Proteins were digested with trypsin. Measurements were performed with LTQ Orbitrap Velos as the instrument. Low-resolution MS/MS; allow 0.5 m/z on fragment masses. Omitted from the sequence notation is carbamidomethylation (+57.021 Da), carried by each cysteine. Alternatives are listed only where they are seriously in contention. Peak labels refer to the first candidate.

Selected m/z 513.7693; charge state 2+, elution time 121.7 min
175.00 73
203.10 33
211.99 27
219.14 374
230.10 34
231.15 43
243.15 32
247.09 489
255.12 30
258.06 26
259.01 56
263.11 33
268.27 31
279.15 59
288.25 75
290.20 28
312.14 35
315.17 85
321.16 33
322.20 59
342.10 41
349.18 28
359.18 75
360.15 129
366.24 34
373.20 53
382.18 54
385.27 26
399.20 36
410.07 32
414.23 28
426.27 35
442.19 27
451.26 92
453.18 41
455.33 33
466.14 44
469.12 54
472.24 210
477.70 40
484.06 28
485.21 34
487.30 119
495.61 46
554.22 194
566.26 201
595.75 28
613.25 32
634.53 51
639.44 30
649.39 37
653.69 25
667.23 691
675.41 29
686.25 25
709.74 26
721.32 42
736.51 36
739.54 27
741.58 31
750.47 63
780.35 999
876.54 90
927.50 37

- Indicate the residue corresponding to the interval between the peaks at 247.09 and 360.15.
  It works out to 113.06, which fits leucine or isoleucine (L/I) (residue mass 113.08).

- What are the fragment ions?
  * 175.00 = y1
* 322.20 = y2
* 451.26 = y3
* 566.26 = y4
* 667.23 = y5
* 780.35 = y6
* 927.50 = y7
* 247.09 = b2
* 360.15 = b3
* 342.10 = b3-H2O
* 219.14 = a2

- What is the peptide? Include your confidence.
  1. VFITDEFR | near certain, 99%

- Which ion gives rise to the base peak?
  m/z 780.35 corresponds to y6, i.e. the last 6 residues (ITDEFR), charge 1+.

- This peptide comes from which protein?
  Endoplasmin homolog (LPG3, Q8T7E0), residues 373 to 380; it is shared, with other genes numbering 2.